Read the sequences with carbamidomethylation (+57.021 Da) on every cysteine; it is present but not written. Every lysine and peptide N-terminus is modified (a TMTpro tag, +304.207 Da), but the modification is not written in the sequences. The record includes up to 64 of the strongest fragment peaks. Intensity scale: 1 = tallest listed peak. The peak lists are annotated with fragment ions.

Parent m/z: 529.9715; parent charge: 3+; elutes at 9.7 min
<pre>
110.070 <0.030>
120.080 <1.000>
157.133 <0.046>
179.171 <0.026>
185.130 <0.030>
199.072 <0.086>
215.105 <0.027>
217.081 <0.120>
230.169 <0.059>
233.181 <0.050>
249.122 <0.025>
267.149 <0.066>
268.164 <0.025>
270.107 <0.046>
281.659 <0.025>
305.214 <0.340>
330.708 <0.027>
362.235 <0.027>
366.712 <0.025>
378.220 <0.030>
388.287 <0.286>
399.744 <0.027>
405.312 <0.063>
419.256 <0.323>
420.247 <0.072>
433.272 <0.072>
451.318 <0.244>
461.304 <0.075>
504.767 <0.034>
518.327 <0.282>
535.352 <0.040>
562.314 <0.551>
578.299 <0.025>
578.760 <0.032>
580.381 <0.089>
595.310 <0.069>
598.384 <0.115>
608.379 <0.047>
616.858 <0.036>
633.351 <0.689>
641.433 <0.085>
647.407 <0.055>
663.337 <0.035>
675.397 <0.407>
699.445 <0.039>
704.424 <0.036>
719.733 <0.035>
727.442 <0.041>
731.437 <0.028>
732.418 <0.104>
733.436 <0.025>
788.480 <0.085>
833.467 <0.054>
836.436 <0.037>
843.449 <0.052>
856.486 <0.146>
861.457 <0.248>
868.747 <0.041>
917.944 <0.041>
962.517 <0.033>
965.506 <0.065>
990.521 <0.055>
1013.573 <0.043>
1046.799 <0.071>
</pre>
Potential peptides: none found
Measured neutral mass: 1586.893 Da

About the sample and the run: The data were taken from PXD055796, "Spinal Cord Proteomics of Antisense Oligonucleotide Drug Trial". The analysed material came from Homo sapiens. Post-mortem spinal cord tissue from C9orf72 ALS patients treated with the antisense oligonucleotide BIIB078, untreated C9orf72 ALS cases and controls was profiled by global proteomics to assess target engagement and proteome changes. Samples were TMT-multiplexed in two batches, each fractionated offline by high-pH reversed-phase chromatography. Experimental condition: run type: fraction series; material: spinal cord tissue; extract: high-pH reversed-phase peptide fraction; fraction: 87. Protease for the digest: trypsin. Spectra from Orbitrap Astral, fragmentation method HCD.